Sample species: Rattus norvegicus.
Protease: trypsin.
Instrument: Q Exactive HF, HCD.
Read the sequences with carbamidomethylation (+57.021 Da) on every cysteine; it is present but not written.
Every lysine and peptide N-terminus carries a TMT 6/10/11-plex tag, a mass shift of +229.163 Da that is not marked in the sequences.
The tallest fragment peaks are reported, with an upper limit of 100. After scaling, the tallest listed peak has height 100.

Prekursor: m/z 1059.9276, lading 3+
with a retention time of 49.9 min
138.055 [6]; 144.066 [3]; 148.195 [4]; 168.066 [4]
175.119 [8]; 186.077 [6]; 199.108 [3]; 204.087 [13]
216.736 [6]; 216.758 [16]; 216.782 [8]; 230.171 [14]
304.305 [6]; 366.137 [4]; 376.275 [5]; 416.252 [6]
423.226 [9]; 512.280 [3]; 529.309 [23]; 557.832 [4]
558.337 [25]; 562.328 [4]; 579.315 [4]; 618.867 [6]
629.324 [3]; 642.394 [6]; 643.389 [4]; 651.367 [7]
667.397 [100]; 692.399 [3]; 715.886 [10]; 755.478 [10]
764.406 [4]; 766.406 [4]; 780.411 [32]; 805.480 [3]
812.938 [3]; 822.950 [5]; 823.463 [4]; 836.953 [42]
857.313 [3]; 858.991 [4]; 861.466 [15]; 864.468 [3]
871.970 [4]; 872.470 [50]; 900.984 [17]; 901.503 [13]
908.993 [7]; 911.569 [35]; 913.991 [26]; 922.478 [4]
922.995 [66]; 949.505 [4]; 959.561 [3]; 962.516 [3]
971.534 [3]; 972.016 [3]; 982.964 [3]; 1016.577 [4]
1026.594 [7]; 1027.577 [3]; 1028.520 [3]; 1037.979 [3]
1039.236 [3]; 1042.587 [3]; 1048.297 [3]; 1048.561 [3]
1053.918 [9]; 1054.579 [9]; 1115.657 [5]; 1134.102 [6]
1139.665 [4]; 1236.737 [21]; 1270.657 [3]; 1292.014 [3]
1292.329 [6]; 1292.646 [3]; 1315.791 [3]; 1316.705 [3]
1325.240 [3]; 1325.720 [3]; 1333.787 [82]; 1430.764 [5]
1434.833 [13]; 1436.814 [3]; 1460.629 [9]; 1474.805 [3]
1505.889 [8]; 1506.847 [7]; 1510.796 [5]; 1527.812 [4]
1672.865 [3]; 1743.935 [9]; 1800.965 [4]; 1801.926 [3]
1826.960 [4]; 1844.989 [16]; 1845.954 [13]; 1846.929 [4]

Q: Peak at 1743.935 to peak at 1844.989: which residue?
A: The match is threonine (T): gap 101.054, residue mass 101.048.

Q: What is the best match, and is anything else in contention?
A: WINKDGEEELATPPLDGVILPGVTR
Confidence: 99%

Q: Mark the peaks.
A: [(175.119, "y1"), (199.108, "int. TP"), (230.171, "whole tag"), (416.252, "b1"), (423.226, "int. PPLD"), (512.280, "y5-NH3"), (529.309, "y5"), (558.337, "b5(2+)"), (579.315, "int. PPLDGV"), (618.867, "y12(2+)"), (642.394, "y6"), (651.367, "b7(2+)"), (667.397, "y13(2+)"), (715.886, "b8(2+)"), (755.478, "y7"), (780.411, "b9(2+)"), (836.953, "b10(2+)"), (872.470, "b11(2+)"), (911.569, "y9"), (913.991, "b12-H2O(2+)"), (922.995, "b12(2+)"), (962.516, "b13-H2O(2+)"), (1026.594, "y10"), (1053.918, "parent-H2O(3+)"), (1115.657, "b5"), (1134.102, "b16(2+)"), (1236.737, "y12"), (1315.791, "y13-H2O"), (1316.705, "b20-NH3(2+)"), (1325.240, "b20(2+)"), (1333.787, "y13"), (1430.764, "b8"), (1434.833, "y14"), (1505.889, "y15"), (1743.935, "b11"), (1826.960, "b12-H2O"), (1844.989, "b12")]

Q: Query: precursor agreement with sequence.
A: Calculated m/z: 1059.9235; error: +3.9 ppm.

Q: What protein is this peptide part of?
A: Branched-chain-amino-acid aminotransferase, cytosolic (Bcat1, P54690), residues 292 to 316 (other genes whose proteins hold it: 1).